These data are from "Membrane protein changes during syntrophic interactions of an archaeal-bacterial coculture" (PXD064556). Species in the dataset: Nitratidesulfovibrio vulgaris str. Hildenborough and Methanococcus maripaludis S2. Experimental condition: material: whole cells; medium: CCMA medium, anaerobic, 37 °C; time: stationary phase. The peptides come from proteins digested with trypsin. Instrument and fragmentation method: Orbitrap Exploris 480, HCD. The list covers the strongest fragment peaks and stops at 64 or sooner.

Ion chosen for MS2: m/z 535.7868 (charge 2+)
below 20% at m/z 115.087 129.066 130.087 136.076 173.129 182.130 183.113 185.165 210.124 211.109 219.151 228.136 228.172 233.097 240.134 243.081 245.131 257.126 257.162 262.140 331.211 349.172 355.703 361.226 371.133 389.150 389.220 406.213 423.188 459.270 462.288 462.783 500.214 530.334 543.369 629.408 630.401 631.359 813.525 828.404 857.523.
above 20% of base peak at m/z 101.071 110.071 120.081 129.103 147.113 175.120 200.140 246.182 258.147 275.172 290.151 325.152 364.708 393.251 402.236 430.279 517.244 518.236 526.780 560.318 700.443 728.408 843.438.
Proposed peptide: QVDPATGNLR, 0.99
PTMs: none; Molecular formula: C44H75N15O16; Monoisotopic mass: 1069.5516 Da; From protein: Permease, putative (DVU_1662, Q72BH4); Neutral mass: 1069.559 Da
Matched peaks:
  175.12 y1
  459.27 y4
  560.32 y5
  631.36 y6
  728.41 y7
  364.71 y7^2
  843.44 y8
  228.14 b2
  355.70 y7-H2O^2
  210.12 b2-H2O
  211.11 b2-NH3
  325.15 b3-H2O
  423.19 b4-NH3
  101.07 a1
  200.14 a2
  526.78 prec-H2O^2